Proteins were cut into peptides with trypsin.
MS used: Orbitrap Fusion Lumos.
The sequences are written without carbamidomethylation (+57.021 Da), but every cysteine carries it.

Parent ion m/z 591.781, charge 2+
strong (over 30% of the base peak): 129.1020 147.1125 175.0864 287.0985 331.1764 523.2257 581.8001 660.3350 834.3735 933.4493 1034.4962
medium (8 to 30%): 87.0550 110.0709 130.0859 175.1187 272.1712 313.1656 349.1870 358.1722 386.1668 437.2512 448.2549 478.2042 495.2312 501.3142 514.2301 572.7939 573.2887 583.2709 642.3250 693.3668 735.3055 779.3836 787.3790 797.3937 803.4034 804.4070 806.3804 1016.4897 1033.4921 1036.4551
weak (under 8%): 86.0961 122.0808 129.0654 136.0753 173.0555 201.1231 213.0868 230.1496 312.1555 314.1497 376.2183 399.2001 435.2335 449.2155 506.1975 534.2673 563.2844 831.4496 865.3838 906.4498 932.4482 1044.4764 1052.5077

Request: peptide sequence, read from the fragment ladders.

The neutral mass of the precursor (m/z 591.781, 2+) is 1181.547 Da.

y ions: C-terminus first, starting mass water plus a proton (19.018):
y1 147.1125: +128.0947 = K
y? 349.1870: +202.0745 = a mass that would fit A + M, or D + S
y? 448.2549: +99.0679 = V
y? 563.2844: +115.0295 = D
y? 660.3350: +97.0506 = P
y? 797.3937: +137.0587 = H
Difference between MH+ and the last y ion: 385.16 = residues left unassigned

Starting from a proton (1.007), the b series reads from the N-terminus:
b2 173.0555: +172.0482 = a mass that would fit D + G
b3 287.0985: +114.0430 = N
b4 386.1668: +99.0683 = V
b5 523.2257: +137.0589 = H
b7 735.3055: +212.0798 = a mass that would fit D + P
b8 834.3735: +99.0680 = V
b? 1036.4551: +202.0816 = a mass that would fit A + M, or T + T
Last b ion to whole peptide (MH+, less water): 128.09 = K

Together the steps give [gap 172.0482]NVHPDV[gap 202.0816]K, with each open stretch written as its mass.

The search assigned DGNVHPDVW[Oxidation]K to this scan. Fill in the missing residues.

172.0482: DG, 172.048 by calculation
202.0816: W[Oxidation], 202.074 by calculation
Calculated mass 1181.547 Da; observed 1181.547 Da.

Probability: 90%
Fragment assignments:
mz,ion
87.0550,Imm-N
110.0709,Imm-H
129.1020,y1-H2O
130.0859,y1-NH3
147.1125,y1
173.0555,b2
287.0985,b3
312.1555,internal PDV
331.1764,y2-H2O
349.1870,y2
358.1722,a4
386.1668,b4
399.2001,y6^2
448.2549,y3
449.2155,internal VHPD
495.2312,a5
506.1975,b5-NH3
514.2301,internal PDVW[Oxidation]
523.2257,b5
534.2673,y9^2
563.2844,y4
583.2709,precursor-NH3^2
642.3250,y5-H2O
660.3350,y5
735.3055,b7
779.3836,y6-H2O
797.3937,y6
806.3804,a8
834.3735,b8
1036.4551,b9